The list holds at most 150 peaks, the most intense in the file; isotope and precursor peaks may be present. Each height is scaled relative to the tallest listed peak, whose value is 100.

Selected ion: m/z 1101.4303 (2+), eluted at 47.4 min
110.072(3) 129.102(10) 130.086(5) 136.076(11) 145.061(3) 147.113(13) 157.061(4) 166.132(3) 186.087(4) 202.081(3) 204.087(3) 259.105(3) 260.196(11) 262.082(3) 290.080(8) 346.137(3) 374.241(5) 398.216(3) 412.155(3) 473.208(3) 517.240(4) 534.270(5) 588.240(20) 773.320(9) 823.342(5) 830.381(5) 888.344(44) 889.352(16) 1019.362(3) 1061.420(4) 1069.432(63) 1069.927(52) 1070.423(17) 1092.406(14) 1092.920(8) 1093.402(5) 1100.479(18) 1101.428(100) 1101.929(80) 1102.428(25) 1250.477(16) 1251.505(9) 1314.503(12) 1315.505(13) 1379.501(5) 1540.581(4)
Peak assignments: y_1 +K = 147.113, y_2 +I = 260.196, y_3 +N = 374.241, y_4 +C[Carbamidomethyl] = 534.270, y_6 +C[Carbamidomethyl]E = 823.342, y_11 = 1314.503, b_2 +[Carbamidomethyl]-GS = 202.081, b_4 +DR = 473.208, b_5 +D = 588.240, b_8 +GGA = 773.320, b_9 +D = 888.344, b_11 +GM[Oxidation] = 1092.406, b_13 +SA = 1250.477, b_14 +E = 1379.501, y_1-H2O = 129.102, y_1-NH3 = 130.086, y_4-NH3 = 517.240, y_14-NH3 = 1540.581, b_14-CH4SO = 1315.505, b_19-H2O^2 = 1019.362, parent-CH4SO^2 = 1069.432, parent^2 = 1101.428, GGA internal = 186.087, EC[Carbamidomethyl] internal = 290.080, b_9 13C = 889.352, parent-CH4SO^2 13C = 1069.927, parent-CH4SO^2 13C2 = 1070.423, b_11 13C = 1093.402, parent^2 13C = 1101.929, parent^2 13C2 = 1102.428
What it could be: {"[Carbamidomethyl]-GSDRDGGADGM[Oxidation]SAEC[Carbamidomethyl]EC[Carbamidomethyl]NIK": 0.70}

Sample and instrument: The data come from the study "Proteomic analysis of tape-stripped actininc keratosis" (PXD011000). Taxon: Homo sapiens. Enzyme used for proteolysis: trypsin. Instrument: Q Exactive; fragmentation: HCD.